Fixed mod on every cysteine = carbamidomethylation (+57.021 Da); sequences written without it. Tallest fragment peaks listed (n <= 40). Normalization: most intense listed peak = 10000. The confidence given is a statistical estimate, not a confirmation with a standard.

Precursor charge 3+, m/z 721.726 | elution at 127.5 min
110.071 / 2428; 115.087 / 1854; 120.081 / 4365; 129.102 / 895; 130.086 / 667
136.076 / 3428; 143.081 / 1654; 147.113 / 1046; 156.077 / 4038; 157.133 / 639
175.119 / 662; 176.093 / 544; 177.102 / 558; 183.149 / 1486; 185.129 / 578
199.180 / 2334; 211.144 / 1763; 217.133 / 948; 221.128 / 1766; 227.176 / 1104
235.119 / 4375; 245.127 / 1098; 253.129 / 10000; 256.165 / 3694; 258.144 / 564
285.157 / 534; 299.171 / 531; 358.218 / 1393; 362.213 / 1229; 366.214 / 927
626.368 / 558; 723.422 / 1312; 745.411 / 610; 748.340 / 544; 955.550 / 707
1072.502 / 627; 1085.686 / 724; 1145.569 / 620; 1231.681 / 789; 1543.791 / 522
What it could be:
1) AALLNAVLHSAYSEPFLLPH: good
PTMs: none | Chemical formula: C102H155N25O27 | Theoretical neutral mass: 2162.1524 Da | Intensity explained: 79% | Backbone bonds with an ion: 7 of 19 | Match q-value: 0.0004 | From protein: Nucleolar protein 11 (Nol11, Q8BJW5) | Location: 589-608 | Species: Mus musculus | Peptide ends: one end was not made by the enzyme | Order not shown by the fragments: L4-E14, F16-L17
Fragment ions:
110.071 / 2428 Imm-H; 115.087 / 1854 a2; 120.081 / 4365 Imm-F; 129.102 / 895 none; 130.086 / 667 none
136.076 / 3428 Imm-Y; 143.081 / 1654 b2; 147.113 / 1046 none; 156.077 / 4038 y1; 157.133 / 639 int AL-CO
175.119 / 662 none; 176.093 / 544 none; 177.102 / 558 none; 183.149 / 1486 int LP-CO; 185.129 / 578 int AL
199.180 / 2334 int LL-CO; 211.144 / 1763 int LP; 217.133 / 948 int PF-CO; 221.128 / 1766 none; 227.176 / 1104 int LL
235.119 / 4375 y2-H2O; 245.127 / 1098 int PF; 253.129 / 10000 y2; 256.165 / 3694 b3; 258.144 / 564 none
285.157 / 534 int NAV; 299.171 / 531 int LNA; 358.218 / 1393 none; 362.213 / 1229 y6(2+); 366.214 / 927 y3
626.368 / 558 y5; 723.422 / 1312 y6; 745.411 / 610 none; 748.340 / 544 none; 955.550 / 707 none
1072.502 / 627 none; 1085.686 / 724 none; 1145.569 / 620 none; 1231.681 / 789 none; 1543.791 / 522 none

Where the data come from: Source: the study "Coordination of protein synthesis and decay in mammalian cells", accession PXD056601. The origin of the sample is Mus musculus. Digestion of the proteins employed trypsin. Fragmentation: HCD; instrument: Orbitrap Exploris 480.